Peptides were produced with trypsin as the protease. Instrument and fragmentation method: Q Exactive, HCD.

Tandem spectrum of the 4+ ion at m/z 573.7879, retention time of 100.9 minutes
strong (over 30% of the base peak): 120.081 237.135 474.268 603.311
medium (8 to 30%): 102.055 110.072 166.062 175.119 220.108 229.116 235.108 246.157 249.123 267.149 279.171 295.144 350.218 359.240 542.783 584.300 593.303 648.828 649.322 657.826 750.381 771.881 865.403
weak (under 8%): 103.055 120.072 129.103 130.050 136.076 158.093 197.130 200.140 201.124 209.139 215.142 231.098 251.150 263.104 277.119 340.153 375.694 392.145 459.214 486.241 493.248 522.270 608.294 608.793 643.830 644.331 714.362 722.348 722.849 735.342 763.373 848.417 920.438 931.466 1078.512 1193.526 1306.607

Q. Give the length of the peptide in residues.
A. It contains 20 residues.

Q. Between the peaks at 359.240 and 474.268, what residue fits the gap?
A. The distance between the peaks is 115.028, which fits the residue mass of aspartate (D), 115.027.

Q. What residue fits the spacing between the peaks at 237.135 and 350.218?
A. The residue mass of leucine or isoleucine (L/I) is 113.084, which matches the gap of 113.083.

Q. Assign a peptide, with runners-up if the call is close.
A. VHLGDTPHNLTELDFEDLAR
ID confidence: 99%

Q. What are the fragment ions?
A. 102.055 imm(E); 110.072 imm(H); 120.081 imm(F); 158.093 y1-NH3; 175.119 y1; 197.130 internal LT-H2O; 201.124 internal LD-CO; 209.139 a2; 215.142 internal LT; 229.116 internal LD; 231.098 internal TE; 235.108 internal DF-CO; 237.135 b2; 246.157 y2; 249.123 internal FE-CO; 251.150 internal HL; 263.104 internal DF; 277.119 internal FE; 350.218 b3; 359.240 y3; 375.694 y6^2+; 392.145 internal DFE; 474.268 y4; 486.241 b9^2+; 522.270 b5; 542.783 b10^2+; 584.300 b11-H2O^2+; 593.303 b11^2+; 603.311 y5; 648.828 b12-H2O^2+; 649.322 b12-NH3^2+; 657.826 b12^2+; 714.362 b13^2+; 750.381 y6; 763.373 b14-NH3^2+; 771.881 b14^2+; 865.403 y7

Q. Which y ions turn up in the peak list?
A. y1, y2, y3, y4, y5, y6 and y7.

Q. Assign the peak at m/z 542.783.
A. m/z 542.783 is assigned as b10^2+, that is, the first 10 residues (VHLGDTPHNL), charge 2+.

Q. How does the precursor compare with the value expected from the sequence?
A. With a calculated m/z of 573.7868, the error comes to +1.9 ppm.

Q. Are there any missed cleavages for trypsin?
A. No missed sites.